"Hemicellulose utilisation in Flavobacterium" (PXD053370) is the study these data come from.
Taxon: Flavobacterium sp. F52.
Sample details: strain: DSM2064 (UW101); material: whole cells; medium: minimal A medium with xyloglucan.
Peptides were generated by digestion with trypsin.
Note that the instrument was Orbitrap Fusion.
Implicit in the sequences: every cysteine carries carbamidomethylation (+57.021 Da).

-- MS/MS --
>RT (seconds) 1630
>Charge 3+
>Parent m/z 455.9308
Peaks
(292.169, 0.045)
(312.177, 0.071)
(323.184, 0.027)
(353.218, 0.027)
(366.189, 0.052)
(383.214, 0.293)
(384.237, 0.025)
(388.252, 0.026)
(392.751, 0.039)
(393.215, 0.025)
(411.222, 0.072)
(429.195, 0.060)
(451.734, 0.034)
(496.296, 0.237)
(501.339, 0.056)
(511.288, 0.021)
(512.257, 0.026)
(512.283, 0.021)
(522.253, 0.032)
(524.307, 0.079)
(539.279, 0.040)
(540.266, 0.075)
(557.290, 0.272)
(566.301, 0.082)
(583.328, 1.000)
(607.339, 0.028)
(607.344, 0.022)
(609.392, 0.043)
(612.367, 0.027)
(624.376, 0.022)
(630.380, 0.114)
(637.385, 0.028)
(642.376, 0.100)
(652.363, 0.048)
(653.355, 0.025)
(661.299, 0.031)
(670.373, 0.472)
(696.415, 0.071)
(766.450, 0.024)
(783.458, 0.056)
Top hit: KLEADLISIAHR (high, 99%)
PTMs: none | Theoretical neutral mass: 1364.7776 Da | Precursor error: -5.1 ppm | Matched intensity: 79% | Bonds covered: 6 of 11 | Residues whose order the peaks leave open: K1-D5, H11-R12
Identified fragments:
y5++	292.169
y2	312.177
b3-H2O	353.218
y3-NH3	366.189
y3	383.214
internal LEAD	429.195
y4	496.296
b5-H2O	539.279
b5-NH3	540.266
b5	557.290
y5-NH3	566.301
y5	583.328
a6	642.376
b6-H2O	652.363
b6-NH3	653.355
b6	670.373
y6	696.415
b7	783.458